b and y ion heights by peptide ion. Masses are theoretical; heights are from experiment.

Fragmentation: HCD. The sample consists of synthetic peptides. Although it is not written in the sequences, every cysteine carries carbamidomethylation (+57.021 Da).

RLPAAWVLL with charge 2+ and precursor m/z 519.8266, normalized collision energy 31
132.102 102 y1
245.186 322 y2
270.192 17 b2
348.203 145 b6++
397.737 44 b7++
438.282 23 b4
509.319 338 b5
695.399 954 b6
794.467 999 b7
907.551 164 b8

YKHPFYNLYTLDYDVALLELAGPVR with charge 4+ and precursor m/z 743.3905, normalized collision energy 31
175.119 88 y1
186.124 19 y3++
292.166 26 b2
306.695 12 y6++
371.240 161 y3
427.758 21 y8++
428.262 999 y4
475.730 9 b7++
499.299 676 y5
532.272 29 b8++
612.383 350 y6
613.803 37 b9++
644.977 23 b15+++
664.327 41 b10++
668.656 28 b16+++
673.346 17 b5
720.869 39 b11++
741.425 477 y7
778.383 172 b12++
854.509 239 y8
859.914 38 b13++
917.428 406 b14++
950.452 17 b7
966.962 185 b15++
1002.481 433 b16++
1038.631 52 y10
1059.023 220 b17++
1063.536 44 b8
1115.565 53 b18++
1180.086 71 b19++
1226.599 38 b9

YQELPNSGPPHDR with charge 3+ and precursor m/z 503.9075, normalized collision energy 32
175.119 170 y1
262.632 35 y4++
290.146 64 y2
292.129 352 b2
311.159 153 y5++
339.670 36 y6++
383.186 60 y7++
421.172 214 b3
427.205 80 y3
440.207 73 y8++
488.733 999 y9++
524.258 391 y4
534.256 72 b4
545.275 114 y10++
609.797 20 y11++
621.310 398 y5
631.309 17 b5
673.826 7 y12++
678.332 273 y6
745.352 14 b6
765.364 339 y7
879.407 207 y8
976.460 309 y9
1089.544 11 y10

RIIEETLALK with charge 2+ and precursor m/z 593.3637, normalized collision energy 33
147.113 523 y1
260.197 357 y2
270.192 11 b2
321.184 16 b5++
331.234 170 y3
371.708 80 b6++
383.277 29 b3
428.250 38 b7++
444.318 26 y4
463.769 36 b8++
512.319 71 b4
545.366 34 y5
641.362 180 b5
674.408 19 y6
742.409 491 b6
803.451 10 y7
855.493 430 b7
916.535 19 y8
926.531 999 b8
1029.619 18 y9
1039.615 294 b9

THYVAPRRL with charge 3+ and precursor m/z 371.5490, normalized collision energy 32
132.102 30 y1
239.114 220 b2
271.182 32 y4++
288.203 31 y2
306.701 76 y5++
356.235 244 y6++
402.177 54 b3
437.767 999 y7++
501.246 15 b4
506.296 100 y8++
541.357 36 y4
612.394 44 y5
711.462 30 y6

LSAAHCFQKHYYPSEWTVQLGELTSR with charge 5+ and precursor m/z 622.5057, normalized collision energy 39
175.119 528 y1
201.123 274 b2
238.645 25 y4++
262.151 180 y2
272.160 86 b3
343.198 41 b4
363.199 418 y3
388.219 19 y7++
476.283 470 y4
480.257 105 b5
535.254 21 b13+++
605.325 272 y5
640.287 78 b6
645.346 48 y11++
662.347 999 y6
672.319 92 b11++
753.851 165 b12++
775.431 406 y7
787.356 48 b7
802.377 26 b13++
903.489 220 y8
910.415 80 b15++
915.414 60 b8
1002.558 34 y9
1043.509 36 b9
1506.695 55 b12

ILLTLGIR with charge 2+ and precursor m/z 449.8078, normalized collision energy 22
175.119 14 y1
227.175 733 b2
229.658 1 y4++
280.182 2 y5++
288.203 10 y2
336.724 72 y6++
340.259 77 b3
345.224 131 y3
393.266 26 y7++
441.307 91 b4
458.309 121 y4
554.391 13 b5
559.356 350 y5
611.413 3 b6
672.440 999 y6
724.497 1 b7
785.524 124 y7

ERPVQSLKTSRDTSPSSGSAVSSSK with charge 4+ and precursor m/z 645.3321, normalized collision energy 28
147.113 271 y1
234.145 173 y2
286.151 181 b2
305.669 100 b5++
321.177 227 y3
333.177 69 y7++
349.185 151 b6++
405.204 87 y9++
408.209 510 y4
466.588 111 b12+++
482.272 65 b4
497.246 979 y11++
500.271 63 b13+++
507.277 391 y5
520.298 135 b9++
529.281 408 b14+++
561.632 154 b15+++
578.314 367 y6
590.294 240 y18+++
590.643 999 b16+++
610.331 188 b5
619.654 436 b17+++
627.989 74 y19+++
656.999 78 y20+++
665.346 358 y7
667.671 269 b19+++
691.350 383 b20+++
697.363 321 b6
722.368 579 y8
724.373 192 b21+++
749.902 89 b13++
753.384 104 b22+++
765.059 210 y23+++
770.366 235 y16++
793.418 696 b14++
809.400 478 y9
810.447 468 b7
820.890 851 y17++
884.937 433 y18++
885.461 502 b16++
896.432 155 y10
928.977 118 b17++
984.995 82 y20++
993.485 145 y11
1036.522 212 b20++

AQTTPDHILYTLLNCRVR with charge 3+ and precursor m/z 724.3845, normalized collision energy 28
175.119 70 y1
200.103 336 b2
301.151 83 b3
704.362 38 y5
710.908 20 y11++
779.438 162 y12++
836.951 55 y13++
864.421 14 b8
885.478 925 y14++
936.001 324 y15++
986.525 999 y16++

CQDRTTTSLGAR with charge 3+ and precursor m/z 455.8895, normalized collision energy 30
175.119 410 y1
208.634 24 y4++
280.616 48 b4++
289.096 87 b2
303.178 973 y3
331.140 48 b5++
381.664 44 b6++
416.262 490 y4
481.773 225 y9++
503.294 973 y5
539.286 999 y10++
603.315 443 y11++
604.341 604 y6
661.272 85 b5
705.389 87 y7
762.320 146 b6
806.437 35 y8
863.368 42 b7
950.400 80 b8

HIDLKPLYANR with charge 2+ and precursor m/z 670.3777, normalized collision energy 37
175.119 169 y1
251.150 454 b2
289.162 25 y2
304.182 25 b5++
360.199 38 y3
366.177 337 b3
431.251 15 y7++
479.261 82 b4
523.262 64 y4
545.306 20 y9++
601.848 14 y10++
607.356 50 b5
636.346 42 y5
733.399 999 y6
861.494 226 y7
974.578 341 y8
1089.605 768 y9
1202.689 167 y10

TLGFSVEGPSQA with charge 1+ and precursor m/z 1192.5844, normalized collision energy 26
215.139 39 b2
218.114 140 y2
272.160 52 b3
305.146 31 y3
402.198 506 y4
419.229 62 b4
459.220 999 y5
506.261 47 b5
588.262 703 y6
605.329 105 b6
687.331 191 y7
734.372 295 b7
774.363 184 y8
791.393 186 b8
921.431 49 y9
975.478 50 b10
978.453 271 y10
1103.537 162 b11